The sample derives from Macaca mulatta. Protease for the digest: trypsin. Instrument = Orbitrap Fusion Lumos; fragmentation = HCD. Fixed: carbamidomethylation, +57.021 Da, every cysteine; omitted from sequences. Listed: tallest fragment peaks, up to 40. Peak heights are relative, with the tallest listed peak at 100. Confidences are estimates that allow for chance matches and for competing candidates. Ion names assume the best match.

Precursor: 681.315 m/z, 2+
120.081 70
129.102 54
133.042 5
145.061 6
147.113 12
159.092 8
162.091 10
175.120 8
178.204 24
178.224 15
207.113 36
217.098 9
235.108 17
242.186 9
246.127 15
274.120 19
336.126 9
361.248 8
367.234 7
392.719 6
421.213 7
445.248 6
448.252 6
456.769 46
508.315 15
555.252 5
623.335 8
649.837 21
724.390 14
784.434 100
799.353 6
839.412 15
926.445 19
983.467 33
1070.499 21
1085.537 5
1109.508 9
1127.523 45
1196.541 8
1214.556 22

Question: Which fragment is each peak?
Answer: 147.113 -> y1; 361.248 -> y3; 508.315 -> y4; 623.335 -> y5; 724.390 -> y6; 839.412 -> y7; 926.445 -> y8; 983.467 -> y9; 1070.499 -> y10; 1127.523 -> y11; 1214.556 -> y12; 235.108 -> b2; 129.102 -> y1-H2O; 242.186 -> y2-H2O; 1109.508 -> y11-H2O; 555.252 -> y11-H2O++; 1196.541 -> y12-H2O; 217.098 -> b2-H2O; 274.120 -> b3-H2O; 207.113 -> a2; 145.061 -> internal-SG; 120.081 -> imm. F

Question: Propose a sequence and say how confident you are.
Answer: FSGSGSDTDFTLK [very high]